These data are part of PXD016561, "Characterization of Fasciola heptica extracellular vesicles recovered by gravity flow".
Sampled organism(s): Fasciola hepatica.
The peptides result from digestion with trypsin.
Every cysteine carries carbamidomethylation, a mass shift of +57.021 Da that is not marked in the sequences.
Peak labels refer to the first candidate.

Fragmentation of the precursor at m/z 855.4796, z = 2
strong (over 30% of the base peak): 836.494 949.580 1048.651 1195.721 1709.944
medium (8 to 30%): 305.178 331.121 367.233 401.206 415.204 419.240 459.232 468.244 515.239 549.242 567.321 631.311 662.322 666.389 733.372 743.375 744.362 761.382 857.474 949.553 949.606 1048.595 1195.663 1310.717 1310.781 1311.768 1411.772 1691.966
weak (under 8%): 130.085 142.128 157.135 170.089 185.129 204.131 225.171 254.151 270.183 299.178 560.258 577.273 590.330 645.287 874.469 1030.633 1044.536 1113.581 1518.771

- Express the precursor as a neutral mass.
  Subtract 1.00728 from the m/z and multiply the result by 2: 1708.945 Da.

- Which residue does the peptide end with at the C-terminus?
  Lysine, symbol K.

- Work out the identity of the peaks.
  204.131: y(2)+
305.178: y(3)+
468.244: y(4)+
567.321: y(5)+
666.389: y(6)+
836.494: y(8)+
949.580: y(9)+
1048.651: y(10)+
1195.721: y(11)+
1310.717: y(12)+
1411.772: y(13)+
185.129: b(2)+
515.239: b(5)+
662.322: b(6)+
761.382: b(7)+
874.469: b(8)+
130.085: y(1)-NH3+
1030.633: y(10)-H2O+
645.287: b(6)-NH3+
743.375: b(7)-H2O+
744.362: b(7)-NH3+
157.135: a(2)+
1709.944: parent+
270.183: VIG internal

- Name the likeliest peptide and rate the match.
  LANTDFVIGLVVYTGK, 99%

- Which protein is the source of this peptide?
  Phospholipid-transporting ATPase (D915_003015, A0A4E0S190), residues 302 to 317.

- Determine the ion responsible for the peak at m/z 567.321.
  Ion: y(5)+. m/z: 567.321. Corresponds to the last 5 residues (VYTGK), charge 1+.